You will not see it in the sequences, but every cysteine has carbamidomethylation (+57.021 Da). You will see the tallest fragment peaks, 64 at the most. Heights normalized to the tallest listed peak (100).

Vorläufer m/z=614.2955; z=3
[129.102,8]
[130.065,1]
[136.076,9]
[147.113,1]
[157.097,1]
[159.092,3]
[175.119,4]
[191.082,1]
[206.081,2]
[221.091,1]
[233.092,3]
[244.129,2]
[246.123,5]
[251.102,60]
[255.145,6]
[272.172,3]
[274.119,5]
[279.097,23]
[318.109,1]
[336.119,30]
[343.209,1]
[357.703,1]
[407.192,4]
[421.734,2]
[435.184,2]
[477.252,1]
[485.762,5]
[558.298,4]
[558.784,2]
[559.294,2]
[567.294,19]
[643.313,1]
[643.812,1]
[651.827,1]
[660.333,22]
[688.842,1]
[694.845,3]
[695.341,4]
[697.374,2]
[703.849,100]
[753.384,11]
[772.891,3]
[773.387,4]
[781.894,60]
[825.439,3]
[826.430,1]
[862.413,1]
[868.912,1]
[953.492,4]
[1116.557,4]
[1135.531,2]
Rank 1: DYGVSWYQQRAGSAPR (99%)
Chemical formula: C81H117N25O25
Theoretical neutral mass: 1839.8652 Da
Precursor mass error: -0.3 ppm
Assignments: int(GV-CO) 129.102, imm Y 136.076, int(GV) 157.097, imm W 159.092, y1+ 175.119, int(YG) 221.091, int(GVS) 244.129, int(SW-CO) 246.123, a2+ 251.102, y2-NH3+ 255.145, y2+ 272.172, int(SW) 274.119, b2+ 279.097, b3-H2O+ 318.109, b3+ 336.119, y3+ 343.209, y7++ 357.703, a4+ 407.192, y8++ 421.734, b4+ 435.184, y9-NH3++ 477.252, y9++ 485.762, y6+ 558.298, y10-NH3++ 558.784, y10++ 567.294, y11++ 660.333, y12-H2O++ 694.845, y12-NH3++ 695.341, y7-NH3+ 697.374, y12++ 703.849, y13++ 753.384, y14-H2O++ 772.891, y14-NH3++ 773.387, y14++ 781.894, y8-NH3+ 825.439, y9-NH3+ 953.492, y10-NH3+ 1116.557

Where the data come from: The fragments were produced by HCD. The sample consists of synthetic peptides.